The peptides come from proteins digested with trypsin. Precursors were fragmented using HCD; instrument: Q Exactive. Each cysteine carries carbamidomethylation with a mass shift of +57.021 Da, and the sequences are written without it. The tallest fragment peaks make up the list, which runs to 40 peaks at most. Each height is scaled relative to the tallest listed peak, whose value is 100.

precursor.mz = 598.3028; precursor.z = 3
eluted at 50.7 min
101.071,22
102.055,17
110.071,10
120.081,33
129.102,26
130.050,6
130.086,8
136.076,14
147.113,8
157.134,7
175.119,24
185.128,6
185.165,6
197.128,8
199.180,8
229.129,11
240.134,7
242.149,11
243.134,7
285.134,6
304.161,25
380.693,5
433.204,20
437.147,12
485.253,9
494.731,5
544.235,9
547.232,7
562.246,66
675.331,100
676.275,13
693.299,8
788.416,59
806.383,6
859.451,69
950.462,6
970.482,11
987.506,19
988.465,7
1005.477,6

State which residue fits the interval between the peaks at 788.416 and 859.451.
The residue matching the gap of 71.035 is alanine (A), residue mass 71.037.

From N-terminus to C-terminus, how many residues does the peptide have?
14 residues in total.

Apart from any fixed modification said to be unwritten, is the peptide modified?
None to report.

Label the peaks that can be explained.
m/z 101.071: a1
m/z 102.055: immonium E
m/z 120.081: b2-H2O²⁺
m/z 157.134: internal AL-CO
m/z 175.119: y1
m/z 185.128: internal AL
m/z 240.134: b2-NH3
m/z 242.149: internal LQ
m/z 243.134: internal EL
m/z 304.161: y2
m/z 433.204: y3
m/z 437.147: internal CFE
m/z 485.253: y8-H2O²⁺
m/z 494.731: b8-NH3²⁺
m/z 544.235: y4-H2O
m/z 547.232: b4-NH3
m/z 562.246: y4
m/z 675.331: y5
m/z 676.275: b5-NH3
m/z 693.299: b5
m/z 788.416: y6
m/z 806.383: b6
m/z 859.451: y7
m/z 970.482: y8-NH3
m/z 987.506: y8
m/z 988.465: b8-NH3
m/z 1005.477: b8

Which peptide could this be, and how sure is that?
QKCFELQALLEEER (99%)

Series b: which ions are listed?
b5, b6 and b8.